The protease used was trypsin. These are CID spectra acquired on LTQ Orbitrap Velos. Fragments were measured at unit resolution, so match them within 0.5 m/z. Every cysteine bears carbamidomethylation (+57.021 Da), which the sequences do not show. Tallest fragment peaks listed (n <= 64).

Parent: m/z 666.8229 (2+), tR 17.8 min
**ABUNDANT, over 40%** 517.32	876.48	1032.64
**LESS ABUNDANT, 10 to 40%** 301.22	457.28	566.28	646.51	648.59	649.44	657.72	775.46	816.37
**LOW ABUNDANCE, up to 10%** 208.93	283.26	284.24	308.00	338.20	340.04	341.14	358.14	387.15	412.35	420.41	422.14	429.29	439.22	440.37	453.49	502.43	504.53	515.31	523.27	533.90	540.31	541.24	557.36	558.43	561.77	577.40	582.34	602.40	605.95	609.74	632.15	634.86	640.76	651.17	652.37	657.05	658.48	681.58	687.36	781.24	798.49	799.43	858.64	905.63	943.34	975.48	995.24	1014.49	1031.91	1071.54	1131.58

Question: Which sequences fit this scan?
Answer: NSVGVTEEPTSGR
Assignment confidence: 0.99

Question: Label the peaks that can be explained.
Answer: 283.26 b3-H2O, 284.24 b3-NH3, 301.22 b3, 358.14 b4, 420.41 y4, 429.29 a5, 440.37 b5-NH3, 457.28 b5, 517.32 y5, 540.31 b6-H2O, 566.28 y11++, 646.51 y6, 657.72 prec-H2O++, 687.36 b7, 775.46 y7, 798.49 b8-H2O, 799.43 b8-NH3, 816.37 b8, 876.48 y8, 975.48 y9, 1032.64 y10, 1131.58 y11

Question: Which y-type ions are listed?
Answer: y4, y5, y6, y7, y8, y9, y10 and y11.